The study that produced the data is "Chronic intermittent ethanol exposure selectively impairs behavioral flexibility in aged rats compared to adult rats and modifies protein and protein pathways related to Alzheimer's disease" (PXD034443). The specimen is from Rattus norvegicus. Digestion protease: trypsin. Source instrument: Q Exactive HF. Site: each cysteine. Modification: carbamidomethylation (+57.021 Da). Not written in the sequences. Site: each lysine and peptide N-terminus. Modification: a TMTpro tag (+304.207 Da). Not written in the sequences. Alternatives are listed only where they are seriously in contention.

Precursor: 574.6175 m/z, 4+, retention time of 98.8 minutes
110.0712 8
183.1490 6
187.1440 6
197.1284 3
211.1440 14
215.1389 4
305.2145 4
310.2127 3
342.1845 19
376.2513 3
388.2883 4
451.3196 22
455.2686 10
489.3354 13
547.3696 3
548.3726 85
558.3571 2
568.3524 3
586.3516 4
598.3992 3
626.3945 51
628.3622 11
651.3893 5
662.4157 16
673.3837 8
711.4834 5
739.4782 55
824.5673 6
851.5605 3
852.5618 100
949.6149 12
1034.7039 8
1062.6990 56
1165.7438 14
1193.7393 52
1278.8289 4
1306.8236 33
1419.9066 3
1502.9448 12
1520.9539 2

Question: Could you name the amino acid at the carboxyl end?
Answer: K, lysine.

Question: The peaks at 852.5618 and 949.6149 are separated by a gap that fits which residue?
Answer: Gap of 97.0531 observed, consistent with residue mass 97.0528 for proline (P).

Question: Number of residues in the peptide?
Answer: The peptide is 15 residues long.

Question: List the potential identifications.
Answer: {"ALHIIPLMLLTINPK": 0.99}

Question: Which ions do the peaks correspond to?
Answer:
m/z 110.07: imm(H)
m/z 183.15: IP-28 internal
m/z 187.14: LT-28 internal
m/z 197.13: LT-18 internal
m/z 211.14: IP internal
m/z 215.14: LT internal
m/z 305.21: cleaved tag
m/z 342.18: PLM internal
m/z 376.25: b1
m/z 451.32: y1
m/z 455.27: IPLM internal
m/z 489.34: b2
m/z 548.37: y2
m/z 568.35: PLMLL internal
m/z 598.40: a3
m/z 626.39: b3
m/z 662.42: y3
m/z 711.48: a4
m/z 739.48: b4
m/z 824.57: a5
m/z 852.56: b5
m/z 949.61: b6
m/z 1034.70: a7
m/z 1062.70: b7
m/z 1165.74: a8
m/z 1193.74: b8
m/z 1278.83: a9
m/z 1306.82: b9
m/z 1419.91: b10
m/z 1502.94: b11-18
m/z 1520.95: b11

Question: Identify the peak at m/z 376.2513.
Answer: m/z 376.2513 is assigned as b1, that is, the first residue (A), charge 1+.

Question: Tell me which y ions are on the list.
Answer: y1, y2 and y3.

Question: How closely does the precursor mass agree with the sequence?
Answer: m/z (calc) = 574.6175; error = 0.0 ppm.

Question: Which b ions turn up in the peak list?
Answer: b1, b2, b3, b4, b5, b6, b7, b8, b9, b10 and b11.